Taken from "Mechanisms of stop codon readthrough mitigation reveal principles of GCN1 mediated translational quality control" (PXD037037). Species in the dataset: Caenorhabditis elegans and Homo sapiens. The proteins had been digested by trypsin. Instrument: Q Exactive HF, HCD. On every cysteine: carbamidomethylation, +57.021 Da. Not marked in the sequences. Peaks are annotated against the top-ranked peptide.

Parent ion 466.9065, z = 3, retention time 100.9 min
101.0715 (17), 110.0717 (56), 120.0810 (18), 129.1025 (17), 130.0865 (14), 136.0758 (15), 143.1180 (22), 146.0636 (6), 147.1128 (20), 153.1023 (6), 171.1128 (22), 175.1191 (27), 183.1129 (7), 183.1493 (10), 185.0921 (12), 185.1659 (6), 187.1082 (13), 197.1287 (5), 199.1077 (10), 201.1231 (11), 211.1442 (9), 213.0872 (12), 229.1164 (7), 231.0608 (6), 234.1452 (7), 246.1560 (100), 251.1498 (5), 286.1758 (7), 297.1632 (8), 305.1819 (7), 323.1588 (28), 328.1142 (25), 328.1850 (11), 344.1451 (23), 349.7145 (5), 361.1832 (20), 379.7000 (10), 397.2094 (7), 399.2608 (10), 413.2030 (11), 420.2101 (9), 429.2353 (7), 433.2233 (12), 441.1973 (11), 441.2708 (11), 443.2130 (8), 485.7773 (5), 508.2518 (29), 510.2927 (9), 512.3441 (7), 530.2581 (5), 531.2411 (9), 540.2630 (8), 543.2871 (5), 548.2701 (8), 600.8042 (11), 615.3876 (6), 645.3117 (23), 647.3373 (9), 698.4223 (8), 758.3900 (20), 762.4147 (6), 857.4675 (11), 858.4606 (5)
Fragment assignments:
246.1560	y2
110.0717	immonium H
508.2518	y4
323.1588	y5^2
175.1191	y1
328.1142	internal PDD
645.3117	y5
344.1451	internal DDI
171.1128	a2
758.3900	y6
361.1832	y3
120.0810	immonium F
185.0921	internal PD-CO
433.2233	y11^3
213.0872	internal PD
441.2708	internal DIVL
441.1973	internal PDDI
201.1231	internal DI-CO
600.8042	y10^2
857.4675	y7
328.1850	internal DIV
379.7000	y6^2
199.1077	b2
443.2130	internal DDIV
540.2630	internal PDDIV
429.2353	y7^2
229.1164	internal DI
231.0608	internal DD
485.7773	y8^2
543.2871	y9^2
251.1498	internal LH
Assignment: TPDDIVLHFN[Deamidated]AR [almost certain, 99%]
Elemental formula: C62H95N17O20; Precursor mass error: +2.7 ppm; Explained intensity: 65%; Neutral mass: 1397.698 Da